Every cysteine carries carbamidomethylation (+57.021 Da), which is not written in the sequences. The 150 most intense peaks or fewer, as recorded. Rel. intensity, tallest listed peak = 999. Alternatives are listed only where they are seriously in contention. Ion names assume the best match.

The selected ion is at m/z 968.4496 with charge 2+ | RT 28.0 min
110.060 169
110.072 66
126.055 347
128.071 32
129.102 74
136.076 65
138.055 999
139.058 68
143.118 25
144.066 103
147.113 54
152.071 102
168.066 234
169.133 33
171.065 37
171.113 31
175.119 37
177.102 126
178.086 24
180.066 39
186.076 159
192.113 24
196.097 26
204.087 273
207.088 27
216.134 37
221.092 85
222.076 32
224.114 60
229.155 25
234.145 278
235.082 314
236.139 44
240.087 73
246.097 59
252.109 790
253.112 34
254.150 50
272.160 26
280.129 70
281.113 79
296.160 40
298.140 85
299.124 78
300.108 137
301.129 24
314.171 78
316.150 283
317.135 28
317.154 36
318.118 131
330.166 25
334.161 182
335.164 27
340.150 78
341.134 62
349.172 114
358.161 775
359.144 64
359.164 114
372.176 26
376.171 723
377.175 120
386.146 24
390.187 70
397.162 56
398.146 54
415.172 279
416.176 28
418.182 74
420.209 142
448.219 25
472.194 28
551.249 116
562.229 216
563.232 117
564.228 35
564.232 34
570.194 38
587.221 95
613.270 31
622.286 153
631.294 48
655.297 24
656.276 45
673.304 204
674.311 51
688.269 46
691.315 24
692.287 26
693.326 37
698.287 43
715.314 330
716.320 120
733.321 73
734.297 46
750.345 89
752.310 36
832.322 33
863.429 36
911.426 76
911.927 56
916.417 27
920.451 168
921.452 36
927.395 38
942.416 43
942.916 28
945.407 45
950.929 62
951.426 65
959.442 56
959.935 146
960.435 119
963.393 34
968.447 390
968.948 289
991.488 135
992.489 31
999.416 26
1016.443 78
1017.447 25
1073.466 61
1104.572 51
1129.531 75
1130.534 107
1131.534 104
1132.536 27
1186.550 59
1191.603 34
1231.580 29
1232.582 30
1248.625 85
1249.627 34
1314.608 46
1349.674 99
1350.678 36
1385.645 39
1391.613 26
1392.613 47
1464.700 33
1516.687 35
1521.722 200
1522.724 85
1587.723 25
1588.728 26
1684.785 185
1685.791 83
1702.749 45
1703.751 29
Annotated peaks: 147.113 -> y1 +K; 234.145 -> y2 +S; 349.172 -> y3 +D; 420.209 -> y4 +A; 551.249 -> y5 +M; 622.286 -> y6 +A; 750.345 -> y7 +Q; 863.429 -> y8 +L; 920.451 -> y9 +G; 991.488 -> y10 +A; 1104.572 -> y11 +L; 1191.603 -> y12 +S; 1248.625 -> y13 +G; 1349.674 -> y14 +T; 1464.700 -> y15 +D; 1521.722 -> y16 +G; 1684.785 -> y17 +Y; 911.426 -> y18^2 +H; 252.109 -> b2 +NH; 415.172 -> b3 +Y; 472.194 -> b4 +G; 587.221 -> b5 +D; 688.269 -> b6 +T; 832.322 -> b8 +GS; 945.407 -> b9 +L; 1016.443 -> b10 +A; 1073.466 -> b11 +G; 1186.550 -> b12 +L; 1314.608 -> b13 +Q; 1385.645 -> b14 +A; 693.326 -> b14^2; 1516.687 -> b15 +M; 1587.723 -> b16 +A; 1702.749 -> b17 +D; 129.102 -> y1-H2O; 216.134 -> y2-H2O; 733.321 -> y7-NH3; 235.082 -> b2-NH3; 397.162 -> b3-H2O; 398.146 -> b3-NH3; 570.194 -> b5-NH3; 927.395 -> b9-H2O; 999.416 -> b10-NH3; 224.114 -> a2; 959.442 -> prec-H2O^2; 959.935 -> prec-NH3^2; 968.447 -> prec^2; 254.150 -> int SLA-H2O; 272.160 -> int SLA; 110.072 -> immonium H; 136.076 -> immonium Y; 253.112 -> b2 isotope; 416.176 -> b3 isotope; 911.927 -> y18^2 isotope; 921.452 -> y9 isotope; 960.435 -> prec-NH3^2 isotope; 968.948 -> prec^2 isotope; 992.489 -> y10 isotope; 1017.447 -> b10 isotope; 1249.627 -> y13 isotope; 1350.678 -> y14 isotope; 1522.724 -> y16 isotope; 1588.728 -> b16 isotope; 1685.791 -> y17 isotope; 1703.751 -> b17 isotope
Candidate: NHYGDTGSLAGLQAMADSK (0.99)
Monoisotopic mass: 1934.8792 Da
Mass error: +2.8 ppm
Intensity explained: 42%
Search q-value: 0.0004
Source protein: DotC (dotC, A0A128XJK1)
Residues the ladder does not order: none

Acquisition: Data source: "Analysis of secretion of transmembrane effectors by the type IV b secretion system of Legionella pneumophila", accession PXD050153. Source species: Legionella pneumophila. The digestion used trypsin. Note that the data were acquired on Q Exactive with HCD fragmentation.